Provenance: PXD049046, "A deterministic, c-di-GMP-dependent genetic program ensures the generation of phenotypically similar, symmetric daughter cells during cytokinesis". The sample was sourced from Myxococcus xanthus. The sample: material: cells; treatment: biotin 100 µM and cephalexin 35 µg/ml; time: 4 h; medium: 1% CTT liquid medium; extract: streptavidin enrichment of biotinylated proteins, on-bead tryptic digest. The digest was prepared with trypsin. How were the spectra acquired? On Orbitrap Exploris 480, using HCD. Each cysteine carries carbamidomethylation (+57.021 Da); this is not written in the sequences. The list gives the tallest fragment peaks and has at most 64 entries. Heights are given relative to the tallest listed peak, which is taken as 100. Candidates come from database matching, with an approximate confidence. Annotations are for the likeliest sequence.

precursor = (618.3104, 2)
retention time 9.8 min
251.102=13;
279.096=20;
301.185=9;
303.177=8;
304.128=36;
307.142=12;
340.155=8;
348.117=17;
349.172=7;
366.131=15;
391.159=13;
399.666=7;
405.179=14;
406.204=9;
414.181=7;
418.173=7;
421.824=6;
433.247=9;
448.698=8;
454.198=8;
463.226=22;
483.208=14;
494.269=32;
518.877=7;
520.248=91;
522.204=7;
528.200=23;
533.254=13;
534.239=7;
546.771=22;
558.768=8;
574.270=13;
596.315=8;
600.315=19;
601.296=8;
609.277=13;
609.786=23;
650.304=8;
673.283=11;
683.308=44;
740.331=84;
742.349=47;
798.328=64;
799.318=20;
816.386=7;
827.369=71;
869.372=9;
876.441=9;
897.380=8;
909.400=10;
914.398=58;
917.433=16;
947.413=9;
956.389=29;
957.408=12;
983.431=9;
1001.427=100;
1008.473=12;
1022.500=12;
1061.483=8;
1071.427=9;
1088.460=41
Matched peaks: y4 (494.269); y8 (909.400); y9 +V (1008.473); b7 (742.349); b10 +VGY (1061.483); y10-NH3 2+ (574.270); precursor-NH3 2+ (609.786)
Interpretation: ARVEGNDVGYR, highly likely, 90%
Modified residues: none; Calculated mass: 1234.6054 Da; Precursor mass error: +0.6 ppm; Backbone bonds with an ion: 4 of 10; Neutral mass: 1234.606 Da; Residues the ladder does not order: A1-R2, E4-D7, V8-Y10
Apparently also in the isolation window: FSSSSGYGGGSSR, 2+, precursor 618.27. Ions: y4 (406.204); y5 (463.226); y6 (520.248); y7 (683.308); y8 (740.331); y11 (1001.427); y12 (1088.460)